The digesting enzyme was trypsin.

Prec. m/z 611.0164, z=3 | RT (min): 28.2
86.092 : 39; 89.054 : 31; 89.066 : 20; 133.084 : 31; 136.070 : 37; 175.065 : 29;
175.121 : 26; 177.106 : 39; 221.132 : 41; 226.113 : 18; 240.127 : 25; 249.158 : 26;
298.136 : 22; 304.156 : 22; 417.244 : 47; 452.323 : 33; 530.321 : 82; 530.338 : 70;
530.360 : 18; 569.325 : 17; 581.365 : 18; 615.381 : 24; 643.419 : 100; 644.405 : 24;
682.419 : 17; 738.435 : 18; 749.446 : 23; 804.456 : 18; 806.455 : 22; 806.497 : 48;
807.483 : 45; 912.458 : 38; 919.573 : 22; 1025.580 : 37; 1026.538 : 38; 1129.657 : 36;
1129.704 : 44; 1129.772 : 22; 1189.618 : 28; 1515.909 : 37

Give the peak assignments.
y1 (175.121) | y2 (304.156) | y3 (417.244) | y4 (530.338) | y5 (643.419) | y6 (806.497) | y7 (919.573) | y9 (1129.704) | y12 (1515.909) | b8 (912.458) | b9 (1025.580) | y12-H2O(2+) (749.446) | y13-NH3(2+) (806.455) | b3-H2O (298.136) | a2 (175.065) | KPLL internal (452.323)

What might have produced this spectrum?
DSLEEKPLLYLLLER - confident

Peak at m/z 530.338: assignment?
m/z 530.338 is labelled y4, which refers to the last 4 residues (LLER), charge 1+.

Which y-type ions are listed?
y1, y2, y3, y4, y5, y6, y7, y9 and y12.

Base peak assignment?
At m/z 643.419 the ion is y5, which denotes the last 5 residues (LLLER), charge 1+.

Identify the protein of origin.
Uncharacterized protein (BB413_02775, A0A2A6XE81, Helicobacter pylori), residues 151 to 165; number of other genes with the same peptide: 2.